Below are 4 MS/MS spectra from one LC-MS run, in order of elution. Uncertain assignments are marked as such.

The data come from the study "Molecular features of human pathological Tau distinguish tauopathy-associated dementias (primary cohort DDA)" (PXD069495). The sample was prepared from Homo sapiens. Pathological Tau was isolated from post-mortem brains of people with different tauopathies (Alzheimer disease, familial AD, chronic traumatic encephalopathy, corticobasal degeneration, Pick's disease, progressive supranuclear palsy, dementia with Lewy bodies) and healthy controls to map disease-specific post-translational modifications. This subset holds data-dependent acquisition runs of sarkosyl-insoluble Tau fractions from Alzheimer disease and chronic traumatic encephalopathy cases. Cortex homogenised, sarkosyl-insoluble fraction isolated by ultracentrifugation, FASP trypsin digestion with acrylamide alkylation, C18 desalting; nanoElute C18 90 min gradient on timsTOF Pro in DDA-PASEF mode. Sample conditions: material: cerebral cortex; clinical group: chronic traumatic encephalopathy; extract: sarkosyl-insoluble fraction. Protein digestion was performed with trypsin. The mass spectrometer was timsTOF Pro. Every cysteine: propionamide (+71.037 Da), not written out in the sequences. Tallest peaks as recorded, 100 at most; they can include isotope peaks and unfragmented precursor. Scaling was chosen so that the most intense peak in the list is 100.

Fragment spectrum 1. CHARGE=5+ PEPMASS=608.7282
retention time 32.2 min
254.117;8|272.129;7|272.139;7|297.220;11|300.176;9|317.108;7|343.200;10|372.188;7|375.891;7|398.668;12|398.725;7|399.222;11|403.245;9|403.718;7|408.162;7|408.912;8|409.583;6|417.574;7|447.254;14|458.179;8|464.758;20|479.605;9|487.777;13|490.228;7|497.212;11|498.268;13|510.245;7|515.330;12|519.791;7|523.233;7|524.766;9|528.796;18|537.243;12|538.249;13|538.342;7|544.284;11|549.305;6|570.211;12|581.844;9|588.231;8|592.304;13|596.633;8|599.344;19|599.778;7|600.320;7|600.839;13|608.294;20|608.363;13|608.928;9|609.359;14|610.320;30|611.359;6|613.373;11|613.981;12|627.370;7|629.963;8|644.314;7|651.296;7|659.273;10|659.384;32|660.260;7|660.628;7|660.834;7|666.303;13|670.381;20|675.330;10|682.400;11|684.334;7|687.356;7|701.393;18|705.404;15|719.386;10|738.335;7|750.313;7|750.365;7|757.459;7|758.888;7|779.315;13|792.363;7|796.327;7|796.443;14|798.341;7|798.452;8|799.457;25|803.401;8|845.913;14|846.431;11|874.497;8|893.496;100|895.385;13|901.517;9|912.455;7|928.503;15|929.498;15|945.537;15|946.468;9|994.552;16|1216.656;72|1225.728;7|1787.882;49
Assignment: unassigned

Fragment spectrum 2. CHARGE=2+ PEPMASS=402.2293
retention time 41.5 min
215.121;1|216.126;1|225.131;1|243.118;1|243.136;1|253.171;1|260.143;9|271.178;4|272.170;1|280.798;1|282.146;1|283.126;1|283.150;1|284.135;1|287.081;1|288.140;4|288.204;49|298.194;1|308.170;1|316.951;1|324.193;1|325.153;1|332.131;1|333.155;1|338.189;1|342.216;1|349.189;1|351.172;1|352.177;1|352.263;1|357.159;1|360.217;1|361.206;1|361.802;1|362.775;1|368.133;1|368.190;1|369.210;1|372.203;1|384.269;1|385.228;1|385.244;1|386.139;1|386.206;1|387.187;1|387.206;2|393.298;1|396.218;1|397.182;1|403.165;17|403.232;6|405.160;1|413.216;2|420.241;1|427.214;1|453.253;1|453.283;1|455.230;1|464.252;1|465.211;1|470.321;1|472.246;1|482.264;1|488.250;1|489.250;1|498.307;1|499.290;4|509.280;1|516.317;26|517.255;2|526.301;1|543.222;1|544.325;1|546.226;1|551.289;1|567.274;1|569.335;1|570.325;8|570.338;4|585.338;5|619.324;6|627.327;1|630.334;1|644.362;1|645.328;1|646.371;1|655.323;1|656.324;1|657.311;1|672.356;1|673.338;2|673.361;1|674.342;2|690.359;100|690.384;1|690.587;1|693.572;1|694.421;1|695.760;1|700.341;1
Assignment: no reliable match

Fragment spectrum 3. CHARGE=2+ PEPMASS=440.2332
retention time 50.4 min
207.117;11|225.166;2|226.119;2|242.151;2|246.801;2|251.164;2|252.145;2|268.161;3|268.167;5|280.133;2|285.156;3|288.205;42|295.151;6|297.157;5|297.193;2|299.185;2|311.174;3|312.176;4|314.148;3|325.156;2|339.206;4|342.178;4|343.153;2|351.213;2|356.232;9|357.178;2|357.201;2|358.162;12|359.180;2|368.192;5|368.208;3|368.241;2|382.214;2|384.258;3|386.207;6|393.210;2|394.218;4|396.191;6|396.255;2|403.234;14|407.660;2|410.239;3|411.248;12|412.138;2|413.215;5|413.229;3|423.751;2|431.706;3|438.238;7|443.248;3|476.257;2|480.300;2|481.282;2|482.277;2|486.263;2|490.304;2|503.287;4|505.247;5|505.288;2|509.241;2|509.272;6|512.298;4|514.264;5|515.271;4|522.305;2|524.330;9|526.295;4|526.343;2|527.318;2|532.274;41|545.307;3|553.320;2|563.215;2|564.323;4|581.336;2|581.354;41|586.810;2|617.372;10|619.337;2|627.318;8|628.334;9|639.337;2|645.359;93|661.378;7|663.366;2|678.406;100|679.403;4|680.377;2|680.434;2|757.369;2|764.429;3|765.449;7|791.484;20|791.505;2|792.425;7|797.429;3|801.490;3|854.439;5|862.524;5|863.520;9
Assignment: SFLEDIR [fairly high]
Formula: C39H62N10O13; Theoretical neutral mass: 878.4498 Da; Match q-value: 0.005
Fragment assignments:
207.117  a2
288.205  y2
358.162  int. LED
386.207  y3-NH3
403.234  y3
514.264  y4-H2O
532.274  y4
628.334  y5-NH3
645.359  y5
792.425  y6

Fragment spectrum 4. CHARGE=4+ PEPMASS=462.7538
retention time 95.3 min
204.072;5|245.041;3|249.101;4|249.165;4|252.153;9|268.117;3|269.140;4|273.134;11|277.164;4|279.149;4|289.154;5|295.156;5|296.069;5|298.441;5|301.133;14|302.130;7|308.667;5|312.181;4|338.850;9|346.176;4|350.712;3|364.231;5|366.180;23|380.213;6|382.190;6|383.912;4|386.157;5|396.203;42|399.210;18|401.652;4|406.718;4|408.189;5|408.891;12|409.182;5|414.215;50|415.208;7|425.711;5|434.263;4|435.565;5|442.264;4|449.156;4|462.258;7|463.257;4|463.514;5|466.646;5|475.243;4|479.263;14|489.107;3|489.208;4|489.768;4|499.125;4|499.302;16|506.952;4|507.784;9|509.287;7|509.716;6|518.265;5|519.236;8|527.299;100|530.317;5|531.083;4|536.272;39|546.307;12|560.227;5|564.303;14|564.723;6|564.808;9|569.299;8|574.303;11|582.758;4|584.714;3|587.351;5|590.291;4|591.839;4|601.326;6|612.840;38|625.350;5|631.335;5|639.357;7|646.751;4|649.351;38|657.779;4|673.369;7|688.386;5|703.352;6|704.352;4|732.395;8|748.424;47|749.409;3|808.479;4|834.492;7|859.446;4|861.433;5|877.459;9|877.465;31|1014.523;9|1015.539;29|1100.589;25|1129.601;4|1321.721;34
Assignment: no confident match